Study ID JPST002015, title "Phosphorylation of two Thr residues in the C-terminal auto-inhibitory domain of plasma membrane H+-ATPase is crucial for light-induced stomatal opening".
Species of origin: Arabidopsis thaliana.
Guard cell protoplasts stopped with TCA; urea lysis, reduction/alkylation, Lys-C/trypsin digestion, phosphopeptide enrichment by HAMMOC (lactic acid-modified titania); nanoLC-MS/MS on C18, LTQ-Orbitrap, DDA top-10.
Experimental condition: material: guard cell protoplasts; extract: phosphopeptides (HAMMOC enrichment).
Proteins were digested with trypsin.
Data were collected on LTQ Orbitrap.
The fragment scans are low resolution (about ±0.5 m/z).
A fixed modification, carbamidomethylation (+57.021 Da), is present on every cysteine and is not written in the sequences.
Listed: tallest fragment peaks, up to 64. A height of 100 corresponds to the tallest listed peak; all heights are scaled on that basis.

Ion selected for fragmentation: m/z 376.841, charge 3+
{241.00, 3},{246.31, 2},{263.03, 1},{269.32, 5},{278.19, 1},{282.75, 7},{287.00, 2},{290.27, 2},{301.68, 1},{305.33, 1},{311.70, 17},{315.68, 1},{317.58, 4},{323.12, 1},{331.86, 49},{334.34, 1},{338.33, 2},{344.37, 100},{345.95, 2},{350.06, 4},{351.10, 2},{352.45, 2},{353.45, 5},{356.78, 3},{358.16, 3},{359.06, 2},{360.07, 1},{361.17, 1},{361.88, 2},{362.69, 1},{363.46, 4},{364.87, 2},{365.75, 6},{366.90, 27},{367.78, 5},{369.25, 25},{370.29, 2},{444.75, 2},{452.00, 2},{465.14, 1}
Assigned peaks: b5-H3PO4 2+ = 331.86, precursor-H3PO4 3+ = 344.37, y3 = 369.25, y3 isotope = 370.29
Match: RRS(+79.97)VT(+79.97)PPR
Confidence: fairly high
Close rivals: n/a
Order taken from the database: R1-T5, P6-R8